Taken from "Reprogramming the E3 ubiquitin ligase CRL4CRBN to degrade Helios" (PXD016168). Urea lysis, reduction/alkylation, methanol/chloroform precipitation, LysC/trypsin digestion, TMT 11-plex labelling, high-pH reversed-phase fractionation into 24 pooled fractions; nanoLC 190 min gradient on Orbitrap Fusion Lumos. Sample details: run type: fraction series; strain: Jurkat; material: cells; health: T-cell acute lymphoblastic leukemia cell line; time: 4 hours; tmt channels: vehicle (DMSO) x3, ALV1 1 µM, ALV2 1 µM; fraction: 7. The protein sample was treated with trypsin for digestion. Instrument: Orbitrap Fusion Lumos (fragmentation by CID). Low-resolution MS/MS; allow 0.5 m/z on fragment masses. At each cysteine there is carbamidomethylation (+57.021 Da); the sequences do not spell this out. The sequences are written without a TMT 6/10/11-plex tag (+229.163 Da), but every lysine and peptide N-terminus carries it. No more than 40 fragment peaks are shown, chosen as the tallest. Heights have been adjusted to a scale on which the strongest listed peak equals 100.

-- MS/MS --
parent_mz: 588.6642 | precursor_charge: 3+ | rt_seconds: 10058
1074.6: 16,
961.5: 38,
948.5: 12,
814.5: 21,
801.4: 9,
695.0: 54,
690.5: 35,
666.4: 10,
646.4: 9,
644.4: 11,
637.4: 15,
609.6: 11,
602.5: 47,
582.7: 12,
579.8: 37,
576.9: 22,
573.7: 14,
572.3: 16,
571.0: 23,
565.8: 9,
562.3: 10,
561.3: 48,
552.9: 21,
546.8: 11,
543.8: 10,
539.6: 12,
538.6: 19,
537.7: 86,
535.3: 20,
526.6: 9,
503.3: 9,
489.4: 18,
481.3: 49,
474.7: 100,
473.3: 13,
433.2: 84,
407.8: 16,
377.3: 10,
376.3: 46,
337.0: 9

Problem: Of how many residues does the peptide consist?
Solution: Peptide length = 12 residues.

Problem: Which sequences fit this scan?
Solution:
1) GPEVMAFIEQGK: 99%

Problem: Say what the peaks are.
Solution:
- y1, 376.3
- y1 13C, 377.3
- b6++, 407.8
- y2, 433.2
- b7++, 481.3
- b8++, 537.7
- y3, 561.3
- y3 13C, 562.3
- y8++, 576.9
- p-H2O+++, 582.7
- b9++, 602.5
- b10++, 666.4
- y4, 690.5
- b11++, 695.0
- b6, 814.5
- b7, 961.5
- b8, 1074.6

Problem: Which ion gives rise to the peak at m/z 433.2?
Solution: That's y2 at m/z 433.2, in other words the last 2 residues (GK), charge 1+.

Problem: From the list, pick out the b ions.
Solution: b6, b7, b8, b9, b10 and b11.

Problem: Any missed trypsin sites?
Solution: Count: 0.